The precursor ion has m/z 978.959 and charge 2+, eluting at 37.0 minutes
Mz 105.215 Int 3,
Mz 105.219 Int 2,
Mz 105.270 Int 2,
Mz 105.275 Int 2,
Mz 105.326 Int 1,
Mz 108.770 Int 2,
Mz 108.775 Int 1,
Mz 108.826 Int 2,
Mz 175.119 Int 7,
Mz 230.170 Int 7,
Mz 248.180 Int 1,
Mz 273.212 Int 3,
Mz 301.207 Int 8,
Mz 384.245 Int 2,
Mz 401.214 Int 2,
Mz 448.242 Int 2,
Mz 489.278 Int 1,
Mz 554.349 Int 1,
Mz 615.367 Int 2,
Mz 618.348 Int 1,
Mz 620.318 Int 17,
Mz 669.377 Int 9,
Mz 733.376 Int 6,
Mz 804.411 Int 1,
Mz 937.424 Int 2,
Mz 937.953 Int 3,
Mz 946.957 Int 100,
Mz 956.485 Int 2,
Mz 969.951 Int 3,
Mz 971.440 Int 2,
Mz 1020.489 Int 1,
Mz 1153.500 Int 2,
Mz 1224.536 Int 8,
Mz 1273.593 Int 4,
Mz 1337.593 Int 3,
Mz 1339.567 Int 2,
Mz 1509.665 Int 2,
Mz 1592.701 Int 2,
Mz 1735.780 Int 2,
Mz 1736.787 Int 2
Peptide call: (+229.16)-AM(+15.99)GLDASEMADMASGVR (99%)
Bonds covered: 9 of 16; Neutral mass: 1955.903 Da; Residues whose order the peaks leave open: G3-L4, S7-E8, M9-D11, A13-V16
Peak identities: 175.119 y1 | 489.278 y5 | 620.318 y6 | 937.424 y9 | 1153.500 y11 | 1224.536 y12 | 1339.567 y13 | 1509.665 y15 | 301.207 b1 | 448.242 b2 | 618.348 b4 | 733.376 b5 | 804.411 b6 | 1020.489 b8 | 1337.593 b11 | 401.214 y4-17 | 1592.701 y16-64 | 384.245 b2-64 | 554.349 b4-64 | 669.377 b5-64 | 956.485 b8-64 | 1273.593 b11-64 | 273.212 a1 | 946.957 p-64^2+ | 969.951 p-18^2+ | 230.170 whole tag

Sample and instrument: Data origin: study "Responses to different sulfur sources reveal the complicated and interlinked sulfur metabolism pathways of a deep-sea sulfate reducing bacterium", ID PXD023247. Sample origin: Oceanidesulfovibrio marinus. Sample details: run type: fraction series; strain: CS1; material: cells. The peptides come from proteins digested with trypsin. Precursors were fragmented using HCD; instrument: Q Exactive Plus.